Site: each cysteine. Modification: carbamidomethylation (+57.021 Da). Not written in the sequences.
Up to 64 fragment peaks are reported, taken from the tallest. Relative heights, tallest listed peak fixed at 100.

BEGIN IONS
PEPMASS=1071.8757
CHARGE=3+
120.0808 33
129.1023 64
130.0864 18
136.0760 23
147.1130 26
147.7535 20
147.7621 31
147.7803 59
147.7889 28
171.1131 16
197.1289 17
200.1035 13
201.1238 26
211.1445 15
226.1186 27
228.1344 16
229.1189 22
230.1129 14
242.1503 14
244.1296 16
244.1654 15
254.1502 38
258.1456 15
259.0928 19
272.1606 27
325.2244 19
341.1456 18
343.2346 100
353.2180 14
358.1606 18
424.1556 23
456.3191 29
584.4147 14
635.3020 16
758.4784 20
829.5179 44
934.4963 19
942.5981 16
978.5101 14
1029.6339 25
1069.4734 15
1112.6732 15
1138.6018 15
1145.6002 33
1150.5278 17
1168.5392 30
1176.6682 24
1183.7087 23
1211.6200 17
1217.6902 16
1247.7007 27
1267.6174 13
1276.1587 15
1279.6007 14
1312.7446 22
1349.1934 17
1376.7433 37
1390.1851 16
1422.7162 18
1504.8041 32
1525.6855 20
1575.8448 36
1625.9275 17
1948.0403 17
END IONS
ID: LGTVMFEM[Oxidation]SGVVEELAQEAM[Oxidation]SLASSKLPVK (likely, 65%); or LGTVM[Oxidation]FEMSGVVEELAQEAM[Oxidation]SLASSKLPVK (unlikely, 35%)
The peaks do not settle the modification site.
Identified fragments for the first candidate:
| m/z | ion |
|---|---|
| 120.0808 | Imm-F |
| 129.1023 | y(1)-H2O |
| 130.0864 | y(1)-NH3 |
| 147.1130 | y(1) |
| 171.1131 | b(2) |
| 197.1289 | internal-PV |
| 200.1035 | internal-AQ |
| 201.1238 | internal-TV |
| 211.1445 | internal-LP |
| 226.1186 | internal-SGV-H2O |
| 229.1189 | internal-VE |
| 244.1296 | internal-SGV |
| 244.1654 | a(3) |
| 254.1502 | b(3)-H2O |
| 258.1456 | internal-GTV |
| 259.0928 | internal-EE |
| 272.1606 | b(3) |
| 325.2244 | y(3)-H2O |
| 343.2346 | y(3) |
| 353.2180 | b(4)-H2O |
| 358.1606 | internal-VEE |
| 424.1556 | internal-FEM[Oxidation] |
| 456.3191 | y(4) |
| 584.4147 | y(5) |
| 758.4784 | y(7) |
| 829.5179 | y(8) |
| 942.5981 | y(9) |
| 1029.6339 | y(10) |
| 1069.4734 | b(10) |
| 1112.6732 | y(11)-CH4SO |
| 1150.5278 | b(11)-H2O |
| 1168.5392 | b(11) |
| 1176.6682 | y(11) |
| 1183.7087 | y(12)-CH4SO |
| 1247.7007 | y(12) |
| 1267.6174 | b(12) |
| 1312.7446 | y(13)-CH4SO |
| 1376.7433 | y(13) |
| 1504.8041 | y(14) |
| 1525.6855 | b(14) |
| 1575.8448 | y(15) |

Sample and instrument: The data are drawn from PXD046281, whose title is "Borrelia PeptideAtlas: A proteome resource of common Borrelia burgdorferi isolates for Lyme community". Sample source (organism): Borreliella burgdorferi. The sample: run type: fraction series; strain: B31-5A4; extract: total proteome, high pH reversed-phase fractionation; fraction: fraction 13.